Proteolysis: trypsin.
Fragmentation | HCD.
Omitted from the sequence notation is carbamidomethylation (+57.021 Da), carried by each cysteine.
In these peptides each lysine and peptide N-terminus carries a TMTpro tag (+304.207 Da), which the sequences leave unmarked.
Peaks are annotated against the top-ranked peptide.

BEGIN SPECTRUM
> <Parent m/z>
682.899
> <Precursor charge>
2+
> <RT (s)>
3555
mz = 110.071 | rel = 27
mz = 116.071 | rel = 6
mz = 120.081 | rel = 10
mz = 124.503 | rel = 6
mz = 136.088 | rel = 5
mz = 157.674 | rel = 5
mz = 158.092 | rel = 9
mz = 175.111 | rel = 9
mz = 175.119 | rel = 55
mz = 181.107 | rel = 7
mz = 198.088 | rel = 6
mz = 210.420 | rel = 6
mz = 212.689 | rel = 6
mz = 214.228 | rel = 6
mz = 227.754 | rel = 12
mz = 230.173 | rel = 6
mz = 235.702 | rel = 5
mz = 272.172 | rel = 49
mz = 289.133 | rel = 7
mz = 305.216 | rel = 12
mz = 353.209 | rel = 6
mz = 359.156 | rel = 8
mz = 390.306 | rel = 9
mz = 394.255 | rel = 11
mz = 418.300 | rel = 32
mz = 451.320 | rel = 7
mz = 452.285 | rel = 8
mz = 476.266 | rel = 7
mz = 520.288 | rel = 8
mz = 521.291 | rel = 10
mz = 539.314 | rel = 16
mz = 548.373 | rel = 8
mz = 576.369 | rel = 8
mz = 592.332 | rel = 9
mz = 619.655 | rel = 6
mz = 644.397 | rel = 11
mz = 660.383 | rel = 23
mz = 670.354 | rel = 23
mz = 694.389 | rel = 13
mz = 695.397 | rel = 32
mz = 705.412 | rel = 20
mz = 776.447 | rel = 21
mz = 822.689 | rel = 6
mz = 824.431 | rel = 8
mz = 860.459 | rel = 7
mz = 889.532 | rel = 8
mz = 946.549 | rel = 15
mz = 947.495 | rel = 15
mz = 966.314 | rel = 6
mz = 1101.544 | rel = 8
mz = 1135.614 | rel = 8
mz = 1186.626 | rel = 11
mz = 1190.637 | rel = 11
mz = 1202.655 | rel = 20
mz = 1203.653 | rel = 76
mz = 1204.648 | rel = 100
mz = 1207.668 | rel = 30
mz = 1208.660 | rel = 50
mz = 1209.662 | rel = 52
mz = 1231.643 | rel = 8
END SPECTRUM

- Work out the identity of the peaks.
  [(158.092, "y1-NH3"), (175.119, "y1"), (289.133, "y2-NH3"), (305.216, "whole tag"), (359.156, "int SAEA"), (390.306, "a1"), (418.300, "b1"), (476.266, "y4"), (548.373, "a3"), (576.369, "b3"), (660.383, "y6"), (705.412, "b4"), (776.447, "b5"), (860.459, "y8"), (889.532, "b6"), (946.549, "b7"), (947.495, "y9")]

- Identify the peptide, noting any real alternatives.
  LSAEAIGIMR (near certain)